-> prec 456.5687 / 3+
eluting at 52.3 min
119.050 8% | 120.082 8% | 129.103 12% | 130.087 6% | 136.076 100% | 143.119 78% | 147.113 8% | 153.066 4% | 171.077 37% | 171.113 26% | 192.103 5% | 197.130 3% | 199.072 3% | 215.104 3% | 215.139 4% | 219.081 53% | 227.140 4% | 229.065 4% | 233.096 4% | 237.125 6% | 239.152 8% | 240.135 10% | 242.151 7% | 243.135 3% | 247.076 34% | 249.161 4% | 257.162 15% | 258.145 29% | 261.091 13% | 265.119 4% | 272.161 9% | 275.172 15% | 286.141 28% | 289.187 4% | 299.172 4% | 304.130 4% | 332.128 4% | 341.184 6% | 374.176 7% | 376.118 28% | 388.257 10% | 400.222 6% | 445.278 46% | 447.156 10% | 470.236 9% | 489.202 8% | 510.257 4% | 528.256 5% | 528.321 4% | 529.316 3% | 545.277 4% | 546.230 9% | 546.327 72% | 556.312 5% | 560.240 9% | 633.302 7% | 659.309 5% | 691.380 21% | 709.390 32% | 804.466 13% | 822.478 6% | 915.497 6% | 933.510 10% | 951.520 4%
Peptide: AVDMELYTGLQK [high]
Monoisotopic mass: 1366.6803 Da
Intensity explained: 80%
Cleavages seen: 10 of 11
Protein's organism: Homo sapiens
Measured neutral mass: 1366.684 Da
Explained peaks: y1-H2O 129.10, y1-NH3 130.09, Y immonium 136.08, a2 143.12, y1 147.11, b2 171.11, VD internal 215.10, EL-CO internal 215.14, DM-CO internal 219.08, ME-CO internal 233.10, YT-CO internal 237.13, LQ internal 242.15, EL internal 243.14, DM internal 247.08, y2-H2O 257.16, a3 258.15, ME internal 261.09, YT internal 265.12, TGL internal 272.16, y2 275.17, b3 286.14, GLQ internal 299.17, MEL internal 374.18, DME internal 376.12, y3 388.26, TGLQ internal 400.22, y4 445.28, DMEL internal 489.20, y5-H2O 528.32, b5 546.23, y5 546.33, b6 659.31, y6-H2O 691.38, y6 709.39, y7-H2O 804.47, y7 822.48, y8-H2O 933.51, y8 951.52

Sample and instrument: Species of origin: Homo sapiens. Precursor fragmentation: HCD.